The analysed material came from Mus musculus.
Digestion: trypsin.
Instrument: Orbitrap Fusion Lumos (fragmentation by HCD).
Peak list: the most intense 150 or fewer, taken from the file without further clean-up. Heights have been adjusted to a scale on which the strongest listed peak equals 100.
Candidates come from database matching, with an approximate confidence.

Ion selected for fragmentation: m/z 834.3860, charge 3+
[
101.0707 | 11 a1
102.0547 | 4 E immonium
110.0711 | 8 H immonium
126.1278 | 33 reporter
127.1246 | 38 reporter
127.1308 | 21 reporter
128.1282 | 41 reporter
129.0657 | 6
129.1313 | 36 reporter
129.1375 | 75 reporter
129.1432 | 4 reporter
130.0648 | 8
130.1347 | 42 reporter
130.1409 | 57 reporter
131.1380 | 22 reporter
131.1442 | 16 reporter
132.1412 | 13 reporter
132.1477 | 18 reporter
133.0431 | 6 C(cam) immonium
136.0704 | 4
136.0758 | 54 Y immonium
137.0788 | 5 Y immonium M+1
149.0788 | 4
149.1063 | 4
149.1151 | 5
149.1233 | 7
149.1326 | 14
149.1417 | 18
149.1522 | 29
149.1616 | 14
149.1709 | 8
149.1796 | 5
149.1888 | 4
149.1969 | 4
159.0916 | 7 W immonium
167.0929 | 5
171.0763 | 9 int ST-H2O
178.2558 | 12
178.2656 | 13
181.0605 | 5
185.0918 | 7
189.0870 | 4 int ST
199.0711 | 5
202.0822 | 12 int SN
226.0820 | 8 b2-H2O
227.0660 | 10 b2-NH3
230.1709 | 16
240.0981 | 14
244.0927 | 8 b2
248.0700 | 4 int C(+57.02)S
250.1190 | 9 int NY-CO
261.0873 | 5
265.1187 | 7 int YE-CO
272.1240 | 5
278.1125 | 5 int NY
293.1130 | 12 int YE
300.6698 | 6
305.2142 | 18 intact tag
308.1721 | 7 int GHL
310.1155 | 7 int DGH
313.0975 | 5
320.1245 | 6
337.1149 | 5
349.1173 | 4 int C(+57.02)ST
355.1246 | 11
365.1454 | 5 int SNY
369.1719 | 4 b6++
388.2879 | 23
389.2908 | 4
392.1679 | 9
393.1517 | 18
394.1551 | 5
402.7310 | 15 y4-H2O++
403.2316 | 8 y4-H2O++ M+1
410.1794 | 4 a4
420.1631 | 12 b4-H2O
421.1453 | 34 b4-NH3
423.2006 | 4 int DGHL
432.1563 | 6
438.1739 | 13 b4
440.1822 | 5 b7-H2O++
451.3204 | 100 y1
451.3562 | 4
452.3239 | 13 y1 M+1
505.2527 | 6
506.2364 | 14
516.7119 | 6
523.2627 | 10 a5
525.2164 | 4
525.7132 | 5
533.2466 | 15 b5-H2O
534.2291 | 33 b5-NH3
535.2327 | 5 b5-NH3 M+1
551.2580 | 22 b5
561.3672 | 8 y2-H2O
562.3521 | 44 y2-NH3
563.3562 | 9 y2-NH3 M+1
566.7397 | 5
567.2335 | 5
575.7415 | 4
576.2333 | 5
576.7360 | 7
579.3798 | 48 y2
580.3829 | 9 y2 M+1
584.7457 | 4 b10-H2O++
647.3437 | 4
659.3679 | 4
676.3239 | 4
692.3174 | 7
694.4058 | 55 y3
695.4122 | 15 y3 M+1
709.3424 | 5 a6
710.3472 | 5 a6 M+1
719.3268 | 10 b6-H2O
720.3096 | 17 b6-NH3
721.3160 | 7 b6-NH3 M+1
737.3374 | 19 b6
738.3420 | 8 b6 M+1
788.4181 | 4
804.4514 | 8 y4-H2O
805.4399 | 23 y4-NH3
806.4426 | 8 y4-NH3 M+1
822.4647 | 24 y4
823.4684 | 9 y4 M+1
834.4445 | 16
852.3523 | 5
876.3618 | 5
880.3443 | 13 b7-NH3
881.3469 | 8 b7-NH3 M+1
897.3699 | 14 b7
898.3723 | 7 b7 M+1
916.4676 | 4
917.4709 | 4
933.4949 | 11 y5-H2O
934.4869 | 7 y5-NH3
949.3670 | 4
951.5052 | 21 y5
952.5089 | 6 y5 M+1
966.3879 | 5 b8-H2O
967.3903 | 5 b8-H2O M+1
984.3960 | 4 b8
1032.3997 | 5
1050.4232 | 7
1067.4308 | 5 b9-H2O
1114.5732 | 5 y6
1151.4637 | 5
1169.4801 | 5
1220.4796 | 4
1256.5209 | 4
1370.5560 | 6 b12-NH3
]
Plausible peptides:
#1 QDGHLWC(+57.02)STTSNYEQDQK(+304.21) [0.99]
Modified residues: carbamidomethylation on C7 and a TMTpro tag on K18
Chemical formula: C99[13C]7H158N28[15N]2O38S
Precursor error: +4.5 ppm
Source protein: Fibronectin (Fn1, P11276)
Residues: 380-397
Protein's organism: Mus musculus
Precursor neutral mass: 2500.136 Da